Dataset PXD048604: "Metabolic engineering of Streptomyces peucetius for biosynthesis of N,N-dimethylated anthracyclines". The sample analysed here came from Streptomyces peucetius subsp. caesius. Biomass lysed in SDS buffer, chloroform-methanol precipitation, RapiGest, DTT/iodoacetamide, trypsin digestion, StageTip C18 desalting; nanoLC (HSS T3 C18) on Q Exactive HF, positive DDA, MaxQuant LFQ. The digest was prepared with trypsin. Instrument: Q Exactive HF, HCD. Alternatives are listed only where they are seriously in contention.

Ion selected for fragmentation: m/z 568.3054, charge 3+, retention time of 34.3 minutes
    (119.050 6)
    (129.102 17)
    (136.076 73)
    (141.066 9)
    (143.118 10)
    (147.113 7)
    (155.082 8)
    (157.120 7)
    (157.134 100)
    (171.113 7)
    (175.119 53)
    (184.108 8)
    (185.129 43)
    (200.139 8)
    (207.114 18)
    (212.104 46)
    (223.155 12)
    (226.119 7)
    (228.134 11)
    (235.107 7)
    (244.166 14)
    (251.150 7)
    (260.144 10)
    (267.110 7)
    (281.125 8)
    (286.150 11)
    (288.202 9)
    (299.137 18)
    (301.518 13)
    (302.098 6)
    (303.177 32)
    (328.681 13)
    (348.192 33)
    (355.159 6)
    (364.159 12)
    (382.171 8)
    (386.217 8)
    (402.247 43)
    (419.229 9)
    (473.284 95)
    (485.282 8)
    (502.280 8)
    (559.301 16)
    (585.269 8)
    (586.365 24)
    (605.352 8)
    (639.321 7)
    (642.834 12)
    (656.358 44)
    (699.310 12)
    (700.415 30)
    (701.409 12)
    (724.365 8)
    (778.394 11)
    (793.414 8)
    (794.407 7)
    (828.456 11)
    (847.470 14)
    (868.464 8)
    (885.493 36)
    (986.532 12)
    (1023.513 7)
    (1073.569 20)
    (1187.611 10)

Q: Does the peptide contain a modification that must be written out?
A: Nope.

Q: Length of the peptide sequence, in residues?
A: 16 residues in total.

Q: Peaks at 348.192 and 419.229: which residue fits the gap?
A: Here the gap is 71.037, a match for alanine (A) with its residue mass of 71.037.

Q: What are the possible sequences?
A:
- AIYAPNSTGQNLAVQR (confidence 90%)

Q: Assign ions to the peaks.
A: Y immonium at 136.076 | internal AV-CO at 143.118 | a2 at 157.134 | internal AV at 171.113 | y1 at 175.119 | internal PN-CO at 184.108 | b2 at 185.129 | internal NL-CO at 200.139 | internal YA-CO at 207.114 | internal PN at 212.104 | internal NL at 228.134 | internal YA at 235.107 | internal PNS-H2O at 281.125 | y2-NH3 at 286.150 | internal PNS at 299.137 | y2 at 303.177 | b3 at 348.192 | y3 at 402.247 | b4 at 419.229 | y4 at 473.284 | y5 at 586.365 | y12++ at 642.834 | y6 at 700.415 | y7 at 828.456 | y8-NH3 at 868.464 | y8 at 885.493 | y9 at 986.532 | y10 at 1073.569 | y11 at 1187.611
Likely also present: MPEHAIVMHPGPMVR, charge 3, m/z 567.95; its peaks: y4 at 502.280 | y5 at 559.301 | y6 at 656.358 | b7 at 778.394 | y7 at 793.414